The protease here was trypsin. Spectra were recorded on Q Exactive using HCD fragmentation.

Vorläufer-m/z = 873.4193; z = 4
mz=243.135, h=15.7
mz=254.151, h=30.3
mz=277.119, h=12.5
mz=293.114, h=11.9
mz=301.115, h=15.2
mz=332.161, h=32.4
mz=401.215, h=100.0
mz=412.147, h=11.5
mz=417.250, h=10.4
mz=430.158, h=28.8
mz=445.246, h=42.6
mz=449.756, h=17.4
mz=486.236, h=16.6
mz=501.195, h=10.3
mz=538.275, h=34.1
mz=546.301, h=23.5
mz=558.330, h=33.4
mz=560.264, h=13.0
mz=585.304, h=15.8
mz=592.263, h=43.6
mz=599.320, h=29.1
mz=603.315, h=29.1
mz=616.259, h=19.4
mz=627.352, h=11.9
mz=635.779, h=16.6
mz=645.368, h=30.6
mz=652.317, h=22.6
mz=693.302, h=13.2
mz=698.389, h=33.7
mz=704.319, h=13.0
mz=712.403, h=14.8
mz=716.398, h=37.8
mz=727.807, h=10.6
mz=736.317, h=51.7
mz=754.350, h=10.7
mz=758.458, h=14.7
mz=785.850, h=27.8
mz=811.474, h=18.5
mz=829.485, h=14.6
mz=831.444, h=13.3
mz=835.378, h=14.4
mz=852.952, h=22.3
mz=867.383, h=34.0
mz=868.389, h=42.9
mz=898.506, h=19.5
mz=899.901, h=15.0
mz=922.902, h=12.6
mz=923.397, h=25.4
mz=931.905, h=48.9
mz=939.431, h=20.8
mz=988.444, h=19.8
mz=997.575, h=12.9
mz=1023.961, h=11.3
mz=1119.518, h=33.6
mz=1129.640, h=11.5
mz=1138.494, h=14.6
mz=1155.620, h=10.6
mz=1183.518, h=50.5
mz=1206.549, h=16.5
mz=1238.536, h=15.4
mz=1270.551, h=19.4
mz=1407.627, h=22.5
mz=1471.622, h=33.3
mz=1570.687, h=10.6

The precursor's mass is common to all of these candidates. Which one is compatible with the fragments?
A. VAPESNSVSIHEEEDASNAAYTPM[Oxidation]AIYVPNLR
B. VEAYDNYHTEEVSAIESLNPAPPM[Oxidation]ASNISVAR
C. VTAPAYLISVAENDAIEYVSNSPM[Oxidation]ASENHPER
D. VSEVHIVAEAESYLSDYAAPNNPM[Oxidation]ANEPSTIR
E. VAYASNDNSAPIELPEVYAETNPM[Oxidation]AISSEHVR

C; VTAPAYLISVAENDAIEYVSNSPM[Oxidation]ASENHPER.

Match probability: 99%
What each peak is:
* 401.215 = y(3)
* 736.317 = y(13) 2+
* 1183.518 = y(10)
* 931.905 = y(16) 2+
* 592.263 = y(10) 2+
* 868.389 = y(7)
* 445.246 = internal PAYL
* 716.398 = b(7)
* 538.275 = y(4)
* 867.383 = y(15) 2+
* 698.389 = b(7)-H2O
* 1119.518 = y(10)-CH4SO
* 558.330 = internal PAYLI
* 1471.622 = y(13)
* 332.161 = internal PAY
* 254.151 = b(3)-H2O
* 603.315 = b(6)
* 430.158 = internal AEND
* 785.850 = y(14) 2+
* 923.397 = y(16)-NH3 2+
* 652.317 = y(5)
* 1407.627 = y(13)-CH4SO
* 939.431 = y(8)
* 988.444 = y(17) 2+
* 898.506 = b(9)-H2O
* 1270.551 = y(11)
* 811.474 = b(8)-H2O
* 635.779 = y(11) 2+
* 1206.549 = y(11)-CH4SO
* 585.304 = b(6)-H2O
* 243.135 = internal IE
* 1238.536 = y(22) 2+
* 301.115 = internal NDA
* 899.901 = y(16)-CH4SO 2+
* 1138.494 = y(20) 2+
* 829.485 = b(8)
* 835.378 = y(15)-CH4SO 2+
* 704.319 = y(13)-CH4SO 2+
* 560.264 = y(10)-CH4SO 2+
* 997.575 = b(10)-H2O
* 922.902 = y(16)-H2O 2+
* 293.114 = internal EY
* 1023.961 = y(18) 2+
* 727.807 = y(13)-NH3 2+
* 1570.687 = y(14)